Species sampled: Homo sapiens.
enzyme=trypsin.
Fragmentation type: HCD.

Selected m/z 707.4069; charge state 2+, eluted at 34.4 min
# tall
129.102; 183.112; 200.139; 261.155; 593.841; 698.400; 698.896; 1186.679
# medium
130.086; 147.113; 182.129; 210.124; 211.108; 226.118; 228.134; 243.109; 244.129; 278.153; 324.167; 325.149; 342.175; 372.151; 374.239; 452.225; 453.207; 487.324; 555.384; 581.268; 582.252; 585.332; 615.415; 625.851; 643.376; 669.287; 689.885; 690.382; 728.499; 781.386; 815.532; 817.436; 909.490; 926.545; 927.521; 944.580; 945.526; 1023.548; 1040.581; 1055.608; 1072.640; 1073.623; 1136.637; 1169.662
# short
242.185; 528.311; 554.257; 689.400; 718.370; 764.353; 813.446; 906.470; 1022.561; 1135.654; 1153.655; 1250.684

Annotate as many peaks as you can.
147.113 y1; 261.155 y2; 374.239 y3; 487.324 y4; 615.415 y5; 728.499 y6; 815.532 y7; 944.580 y8; 1072.640 y9; 1186.679 y10; 593.841 y10++; 643.376 y11++; 228.134 b2; 342.175 b3; 1040.581 b9; 1153.655 b10; 129.102 y1-H2O; 130.086 y1-NH3; 244.129 y2-NH3; 1055.608 y9-NH3; 528.311 y9-NH3++; 1169.662 y10-NH3; 585.332 y10-NH3++; 210.124 b2-H2O; 211.108 b2-NH3; 324.167 b3-H2O; 325.149 b3-NH3; 452.225 b4-H2O; 453.207 b4-NH3; 581.268 b5-H2O; 582.252 b5-NH3; 669.287 b6-NH3; 781.386 b7-H2O; 1022.561 b9-H2O; 1023.548 b9-NH3; 1135.654 b10-H2O; 1136.637 b10-NH3; 1250.684 b11-NH3; 200.139 a2; 698.400 precursor-H2O++; 698.896 precursor-NH3++; 242.185 int. LK; 243.109 int. NQ; 372.151 int. NQE

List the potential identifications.
QVNQESLKLLNK
Conf.: near certain
Next best: none

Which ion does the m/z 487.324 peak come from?
m/z 487.324 is due to y4, that is, the last 4 residues (LLNK), charge 1+.